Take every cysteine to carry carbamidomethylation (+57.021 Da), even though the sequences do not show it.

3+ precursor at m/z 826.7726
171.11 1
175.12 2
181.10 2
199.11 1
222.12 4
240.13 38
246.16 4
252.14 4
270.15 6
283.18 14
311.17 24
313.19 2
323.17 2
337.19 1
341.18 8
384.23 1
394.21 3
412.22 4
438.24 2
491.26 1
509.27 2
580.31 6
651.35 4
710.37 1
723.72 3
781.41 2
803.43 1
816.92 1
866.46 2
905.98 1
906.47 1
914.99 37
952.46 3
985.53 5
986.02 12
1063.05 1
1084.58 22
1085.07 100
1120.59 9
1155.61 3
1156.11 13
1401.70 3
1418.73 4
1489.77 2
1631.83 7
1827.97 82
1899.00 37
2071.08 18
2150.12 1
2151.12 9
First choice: APAAPTAAPVAAAPAAARPAASHNEAR (confidence 0.99)
PTMs: none
Chemical formula: C106H172N36O33
Theoretical neutral mass: 2477.2888 Da
Error: +2.9 ppm
Share of listed intensity explained: 63%
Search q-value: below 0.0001
Protein match: Uncharacterized protein (SMACR_05524, A0A8S8ZZB1)
Species: Sordaria macrospora
Neutral mass: 2477.296 Da
Residues whose order the peaks leave open: A1-P2, P9-V10, P14-R18, P19-E25
Fragment annotation: 171.11 -> internal-VA; 175.12 -> y1; 181.10 -> internal-PT-H2O; 199.11 -> internal-PT; 222.12 -> b3-H2O; 240.13 -> b3; 246.16 -> y2; 252.14 -> internal-APT-H2O; 270.15 -> internal-APT; 283.18 -> a4; 311.17 -> b4; 313.19 -> internal-VAAA; 337.19 -> internal-PAAP; 341.18 -> internal-AAPT; 438.24 -> internal-PAAPT; 491.26 -> b6-H2O; 509.27 -> b6; 580.31 -> b7; 651.35 -> b8; 952.46 -> y9; 985.53 -> y21++; 1084.58 -> y23++; 1155.61 -> y25++; 1401.70 -> y14-NH3; 1418.73 -> y14; 1489.77 -> y15; 1631.83 -> y17; 1827.97 -> y19; 1899.00 -> y20; 2071.08 -> y22; 2150.12 -> y23-H2O; 2151.12 -> y23-NH3

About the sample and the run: The sample was taken from Sordaria macrospora. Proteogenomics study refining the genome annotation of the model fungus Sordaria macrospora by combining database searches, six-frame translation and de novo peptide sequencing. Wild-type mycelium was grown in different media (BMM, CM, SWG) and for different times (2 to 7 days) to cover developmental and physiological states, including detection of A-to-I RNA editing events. Sample details: strain: R19027 (wild type); genotype: wild type; genome: PRJNA391581; material: mycelium; time: 7 days; medium: BMM liquid medium; method: trypsin digestion, pH 8. Enzymatic digestion was performed using trypsin.